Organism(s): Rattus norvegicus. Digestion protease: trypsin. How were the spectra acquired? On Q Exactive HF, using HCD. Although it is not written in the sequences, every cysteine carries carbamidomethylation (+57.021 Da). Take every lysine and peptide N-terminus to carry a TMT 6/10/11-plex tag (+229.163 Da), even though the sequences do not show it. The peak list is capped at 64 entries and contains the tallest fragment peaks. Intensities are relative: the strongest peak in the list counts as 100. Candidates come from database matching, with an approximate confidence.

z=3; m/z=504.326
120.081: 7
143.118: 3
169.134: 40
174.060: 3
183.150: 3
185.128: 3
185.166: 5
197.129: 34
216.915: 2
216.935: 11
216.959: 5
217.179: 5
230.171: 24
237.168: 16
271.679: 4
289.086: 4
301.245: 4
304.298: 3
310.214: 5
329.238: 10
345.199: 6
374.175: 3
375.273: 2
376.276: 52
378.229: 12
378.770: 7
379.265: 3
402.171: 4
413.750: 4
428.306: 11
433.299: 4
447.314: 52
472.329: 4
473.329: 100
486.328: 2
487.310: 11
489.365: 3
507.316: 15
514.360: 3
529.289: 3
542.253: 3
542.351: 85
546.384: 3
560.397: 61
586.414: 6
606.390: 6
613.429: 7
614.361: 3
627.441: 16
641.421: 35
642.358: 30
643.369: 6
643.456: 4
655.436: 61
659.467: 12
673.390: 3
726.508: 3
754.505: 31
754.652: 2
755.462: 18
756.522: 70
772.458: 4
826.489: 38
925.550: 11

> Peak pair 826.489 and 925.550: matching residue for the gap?
Subtraction gives 99.061, which matches the residue mass of valine (V) (99.068).

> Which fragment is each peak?
376.276 y1 +K
473.329 y2 +P
237.168 y2++
586.414 y3 +I
756.522 y5 +AV
378.770 y5++
345.199 b1 +D
529.289 b3 +PS
642.358 b4 +L
755.462 b5 +L
826.489 b6 +A
925.550 b7 +V
310.214 int VIP
230.171 cleaved tag

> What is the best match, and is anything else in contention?
DPSLLAVIPK, probability 99%

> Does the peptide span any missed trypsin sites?
Missed cleavages: none.

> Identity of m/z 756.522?
Peak at m/z 756.522, assigned y5: the last 5 residues (AVIPK), charge 1+.